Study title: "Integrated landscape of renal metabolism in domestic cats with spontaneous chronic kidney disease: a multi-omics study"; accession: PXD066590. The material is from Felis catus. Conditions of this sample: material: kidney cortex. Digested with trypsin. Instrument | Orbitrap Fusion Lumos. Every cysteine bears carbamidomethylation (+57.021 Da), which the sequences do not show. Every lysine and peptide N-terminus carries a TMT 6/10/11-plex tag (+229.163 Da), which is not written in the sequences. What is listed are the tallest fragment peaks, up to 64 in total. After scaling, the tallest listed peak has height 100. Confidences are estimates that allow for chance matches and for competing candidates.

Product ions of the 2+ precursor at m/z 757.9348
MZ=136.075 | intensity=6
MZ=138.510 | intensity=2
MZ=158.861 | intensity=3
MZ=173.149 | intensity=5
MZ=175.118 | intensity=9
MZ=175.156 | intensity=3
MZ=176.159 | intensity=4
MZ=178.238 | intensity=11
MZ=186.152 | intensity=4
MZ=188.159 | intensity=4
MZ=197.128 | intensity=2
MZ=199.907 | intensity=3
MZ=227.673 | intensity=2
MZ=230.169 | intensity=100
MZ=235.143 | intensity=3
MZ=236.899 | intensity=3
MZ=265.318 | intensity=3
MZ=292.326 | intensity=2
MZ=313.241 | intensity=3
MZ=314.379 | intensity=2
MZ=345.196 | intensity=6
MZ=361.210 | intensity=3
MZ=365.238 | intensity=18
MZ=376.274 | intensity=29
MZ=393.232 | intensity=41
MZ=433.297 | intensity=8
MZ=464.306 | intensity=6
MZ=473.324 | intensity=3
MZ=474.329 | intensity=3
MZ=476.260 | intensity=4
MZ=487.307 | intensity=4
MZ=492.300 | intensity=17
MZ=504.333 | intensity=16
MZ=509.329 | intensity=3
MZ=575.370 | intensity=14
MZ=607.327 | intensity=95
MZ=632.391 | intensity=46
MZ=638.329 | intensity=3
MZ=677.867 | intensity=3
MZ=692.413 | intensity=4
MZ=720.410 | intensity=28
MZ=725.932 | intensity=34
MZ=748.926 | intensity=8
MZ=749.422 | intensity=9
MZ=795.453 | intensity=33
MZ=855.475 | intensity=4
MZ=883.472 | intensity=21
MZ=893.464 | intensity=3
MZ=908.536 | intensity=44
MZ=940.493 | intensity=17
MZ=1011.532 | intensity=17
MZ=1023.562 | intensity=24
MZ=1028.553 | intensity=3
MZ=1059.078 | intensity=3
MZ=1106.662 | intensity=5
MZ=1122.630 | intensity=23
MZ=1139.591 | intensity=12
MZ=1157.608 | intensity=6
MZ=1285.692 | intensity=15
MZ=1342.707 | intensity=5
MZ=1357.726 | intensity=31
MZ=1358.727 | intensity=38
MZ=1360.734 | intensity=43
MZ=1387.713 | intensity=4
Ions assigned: 376.274 is y1, 504.333 is y2, 575.370 is y3, 632.391 is y4, 795.453 is y5, 908.536 is y6, 1023.562 is y7, 1122.630 is y8, 393.232 is b1, 492.300 is b2, 607.327 is b3, 720.410 is b4, 883.472 is b5, 940.493 is b6, 1011.532 is b7, 1139.591 is b8, 487.307 is y2-NH3, 365.238 is a1, 464.306 is a2, 692.413 is a4, 855.475 is a5, 748.926 is precursor-H2O^2, 749.422 is precursor-NH3^2, 136.075 is imm Y, 230.169 is tag ion
Shortlist: {"YVDLYGAQK": "near certain, 99%"}
PTMs: only the fixed ones
Formula: C65[13C]8H113N13[15N]2O19
Calculated monoisotopic mass: 1513.8546 Da
Mass error: +0.3 ppm
Bonds covered: 8 of 8
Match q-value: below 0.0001
Organism: Felis catus
Measured neutral mass: 1513.855 Da
Order not fixed by the main ion series: none